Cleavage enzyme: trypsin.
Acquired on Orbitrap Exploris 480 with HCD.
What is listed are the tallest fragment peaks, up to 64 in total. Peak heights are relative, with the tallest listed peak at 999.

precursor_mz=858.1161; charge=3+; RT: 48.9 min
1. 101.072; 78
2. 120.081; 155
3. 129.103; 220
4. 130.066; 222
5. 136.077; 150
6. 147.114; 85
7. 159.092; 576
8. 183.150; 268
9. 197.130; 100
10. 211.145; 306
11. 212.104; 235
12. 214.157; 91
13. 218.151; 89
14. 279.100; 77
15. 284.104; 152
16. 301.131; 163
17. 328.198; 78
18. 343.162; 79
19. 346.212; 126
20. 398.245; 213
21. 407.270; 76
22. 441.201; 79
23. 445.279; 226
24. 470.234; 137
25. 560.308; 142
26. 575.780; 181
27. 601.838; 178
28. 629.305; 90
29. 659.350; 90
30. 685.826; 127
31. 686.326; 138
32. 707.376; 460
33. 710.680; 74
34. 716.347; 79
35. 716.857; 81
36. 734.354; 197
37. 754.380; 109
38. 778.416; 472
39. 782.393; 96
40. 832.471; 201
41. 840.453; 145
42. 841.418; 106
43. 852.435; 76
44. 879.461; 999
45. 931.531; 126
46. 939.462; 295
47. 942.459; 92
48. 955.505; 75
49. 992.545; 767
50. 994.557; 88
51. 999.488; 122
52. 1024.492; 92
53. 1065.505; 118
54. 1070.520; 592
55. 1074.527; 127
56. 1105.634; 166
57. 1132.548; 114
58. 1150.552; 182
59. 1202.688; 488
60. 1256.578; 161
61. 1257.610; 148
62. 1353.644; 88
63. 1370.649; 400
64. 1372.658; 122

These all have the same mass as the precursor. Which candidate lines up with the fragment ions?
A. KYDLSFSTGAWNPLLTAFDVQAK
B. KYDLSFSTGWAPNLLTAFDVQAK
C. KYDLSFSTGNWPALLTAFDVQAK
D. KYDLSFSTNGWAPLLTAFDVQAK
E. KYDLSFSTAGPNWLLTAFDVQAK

A
A count of matched b and y ions gives 20 for A, 17 for B, 15 for C, 18 for D and 15 for E.

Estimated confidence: 99%
Assigned peaks: 101.07 = imm. Q; 120.08 = imm. F; 129.10 = y1-H2O; 136.08 = imm. Y; 147.11 = y1; 159.09 = imm. W; 183.15 = internal PL-CO; 211.15 = internal PL; 212.10 = internal NP; 218.15 = y2; 279.10 = internal YD; 301.13 = internal WN; 328.20 = y3-H2O; 343.16 = internal DVQ; 346.21 = y3; 445.28 = y4; 560.31 = y5; 601.84 = y11++; 685.83 = b12++; 686.33 = b12++ isotope; 707.38 = y6; 734.35 = b13++; 754.38 = b6; 778.42 = y7; 782.39 = b14-NH3++; 841.42 = b7; 852.44 = precursor-NH3+++; 879.46 = y8; 942.46 = b8; 992.55 = y9; 999.49 = b9; 1070.52 = b10; 1105.63 = y10; 1202.69 = y11; 1370.65 = b12